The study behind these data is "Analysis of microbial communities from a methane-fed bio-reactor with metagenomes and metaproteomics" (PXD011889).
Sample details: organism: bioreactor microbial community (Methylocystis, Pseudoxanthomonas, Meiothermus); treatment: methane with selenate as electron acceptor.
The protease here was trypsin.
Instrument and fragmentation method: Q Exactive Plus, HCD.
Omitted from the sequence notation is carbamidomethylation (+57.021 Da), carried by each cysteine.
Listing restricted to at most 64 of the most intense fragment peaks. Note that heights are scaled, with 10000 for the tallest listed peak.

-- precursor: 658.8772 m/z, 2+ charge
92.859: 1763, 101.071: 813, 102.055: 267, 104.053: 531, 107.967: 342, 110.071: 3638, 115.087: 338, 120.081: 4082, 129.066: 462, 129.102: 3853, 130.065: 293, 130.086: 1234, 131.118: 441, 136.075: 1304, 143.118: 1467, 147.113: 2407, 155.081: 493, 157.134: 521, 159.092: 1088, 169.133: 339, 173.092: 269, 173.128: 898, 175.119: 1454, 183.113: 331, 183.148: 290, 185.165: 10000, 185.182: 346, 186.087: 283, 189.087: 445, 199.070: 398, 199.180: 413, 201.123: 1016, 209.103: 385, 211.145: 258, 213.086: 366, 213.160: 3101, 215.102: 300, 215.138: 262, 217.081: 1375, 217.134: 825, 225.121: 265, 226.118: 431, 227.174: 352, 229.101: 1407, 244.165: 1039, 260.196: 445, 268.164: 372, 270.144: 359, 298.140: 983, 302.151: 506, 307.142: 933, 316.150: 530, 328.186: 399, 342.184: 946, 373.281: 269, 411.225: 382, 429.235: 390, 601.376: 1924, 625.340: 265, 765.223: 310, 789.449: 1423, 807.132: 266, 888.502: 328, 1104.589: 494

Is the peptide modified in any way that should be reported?
No, none to report.

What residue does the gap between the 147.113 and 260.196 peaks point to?
Observed 113.083, residue mass 113.084, matched to leucine or isoleucine (L/I).

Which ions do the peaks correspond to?
147.113 y1 | 260.196 y2 | 373.281 y3 | 601.376 y5 | 789.449 y7 | 1104.589 y10 | 213.160 b2 | 328.186 b3 | 429.235 b4 | 129.102 y1-H2O | 130.086 y1-NH3 | 411.225 b4-H2O | 185.165 a2 | 298.140 internal-VDT-H2O | 316.150 internal-VDT | 342.184 internal-PML | 104.053 Imm-M

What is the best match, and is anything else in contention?
LVDTVSTPMLLK (prob. 0.99)

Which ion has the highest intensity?
Ion: a2. m/z: 185.165. Corresponds to the first 2 residues (LV), charge 1+, minus CO.

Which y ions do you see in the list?
y1, y2, y3, y5, y7 and y10.

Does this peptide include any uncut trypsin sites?
No site was missed.